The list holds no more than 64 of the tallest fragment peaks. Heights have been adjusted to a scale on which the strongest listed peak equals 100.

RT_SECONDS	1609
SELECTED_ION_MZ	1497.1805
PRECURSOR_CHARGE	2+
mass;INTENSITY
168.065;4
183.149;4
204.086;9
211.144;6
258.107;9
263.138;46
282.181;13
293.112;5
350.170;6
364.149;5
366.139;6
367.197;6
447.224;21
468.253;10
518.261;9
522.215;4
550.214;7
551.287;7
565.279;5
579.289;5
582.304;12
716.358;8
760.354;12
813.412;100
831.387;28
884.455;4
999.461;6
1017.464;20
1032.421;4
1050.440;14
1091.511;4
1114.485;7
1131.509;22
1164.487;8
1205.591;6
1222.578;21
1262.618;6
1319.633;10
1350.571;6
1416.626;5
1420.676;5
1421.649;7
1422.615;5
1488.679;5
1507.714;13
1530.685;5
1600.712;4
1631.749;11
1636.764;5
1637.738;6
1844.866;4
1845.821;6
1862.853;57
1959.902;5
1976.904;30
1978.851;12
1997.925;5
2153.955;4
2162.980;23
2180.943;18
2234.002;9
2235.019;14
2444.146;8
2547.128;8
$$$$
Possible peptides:
1. GEAYEPLAWNPEESTGGPHSAPPTAPSPF, 0.99
Bonds covered: 19 of 28
From protein: Tumor necrosis factor alpha-induced protein 3 (TNFAIP3, P21580)
Residues: 440-468
Protein's organism: Homo sapiens
Observed mass: 2992.346 Da
Marked peaks: 183.149 internal-PL-CO | 211.144 internal-PL | 258.107 b3 | 263.138 y2 | 282.181 internal-PLA | 293.112 internal-YE | 350.170 y3 | 364.149 internal-EAY | 367.197 internal-APPT | 447.224 y4 | 518.261 y5 | 522.215 a5 | 550.214 b5 | 582.304 internal-PLAWN | 716.358 y7 | 760.354 b7 | 813.412 y8 | 831.387 b8 | 884.455 y9 | 999.461 b9-H2O | 1017.464 b9 | 1114.485 b10-NH3 | 1131.509 b10 | 1205.591 y12 | 1222.578 y24++ | 1262.618 y13 | 1319.633 y14 | 1420.676 y15 | 1488.679 prec-NH3++ | 1507.714 y16 | 1636.764 y17 | 1862.853 y19 | 1976.904 y20 | 2162.980 y21 | 2180.943 b21 | 2234.002 y22 | 2235.019 y22 M+1 | 2444.146 y24 | 2547.128 b25

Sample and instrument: Organism(s): Homo sapiens. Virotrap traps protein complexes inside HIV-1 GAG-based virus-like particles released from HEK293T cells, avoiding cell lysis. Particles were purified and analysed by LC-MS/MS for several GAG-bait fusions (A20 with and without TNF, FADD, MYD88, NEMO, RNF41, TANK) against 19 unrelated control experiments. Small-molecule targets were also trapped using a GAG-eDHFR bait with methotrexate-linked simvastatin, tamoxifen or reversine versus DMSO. Sample conditions: strain: HEK293T; material: virus-like particles; genotype: GAG-A20 (TNFAIP3) bait; treatment: TNF stimulation. Fragmentation: HCD.